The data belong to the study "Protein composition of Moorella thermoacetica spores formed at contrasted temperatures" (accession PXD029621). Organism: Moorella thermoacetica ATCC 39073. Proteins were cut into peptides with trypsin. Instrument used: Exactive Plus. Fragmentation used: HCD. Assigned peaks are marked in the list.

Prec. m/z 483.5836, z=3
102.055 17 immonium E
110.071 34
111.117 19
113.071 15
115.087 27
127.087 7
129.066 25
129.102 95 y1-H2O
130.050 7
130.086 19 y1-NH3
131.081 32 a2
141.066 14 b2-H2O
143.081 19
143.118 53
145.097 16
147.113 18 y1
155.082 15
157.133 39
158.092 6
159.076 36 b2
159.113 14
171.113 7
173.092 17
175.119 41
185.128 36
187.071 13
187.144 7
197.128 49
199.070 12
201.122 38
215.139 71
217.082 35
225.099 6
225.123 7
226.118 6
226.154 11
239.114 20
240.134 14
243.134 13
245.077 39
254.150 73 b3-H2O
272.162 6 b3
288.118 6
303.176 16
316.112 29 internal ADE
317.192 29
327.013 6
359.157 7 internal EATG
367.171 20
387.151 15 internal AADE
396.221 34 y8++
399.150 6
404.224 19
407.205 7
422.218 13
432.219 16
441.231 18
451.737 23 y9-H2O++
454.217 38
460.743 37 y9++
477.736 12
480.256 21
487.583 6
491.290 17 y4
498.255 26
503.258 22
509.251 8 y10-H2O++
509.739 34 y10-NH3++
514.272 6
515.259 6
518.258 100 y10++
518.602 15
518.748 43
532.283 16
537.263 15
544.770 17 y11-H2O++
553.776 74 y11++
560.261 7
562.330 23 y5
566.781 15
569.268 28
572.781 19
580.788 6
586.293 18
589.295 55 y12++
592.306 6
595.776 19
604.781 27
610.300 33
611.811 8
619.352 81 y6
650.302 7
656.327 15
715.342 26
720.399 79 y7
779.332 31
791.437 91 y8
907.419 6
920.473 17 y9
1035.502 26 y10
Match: GTIAADEATGATSRK
ID confidence: 99%
PTMs: none; Cleavages seen: 11 of 14; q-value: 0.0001
Probably co-isolated: EIATEKEM[+15.9949]ADAAR [z=3] - y1 175.12, b2 243.13, y3 317.19, y4 432.22, y5 503.26, y7 779.33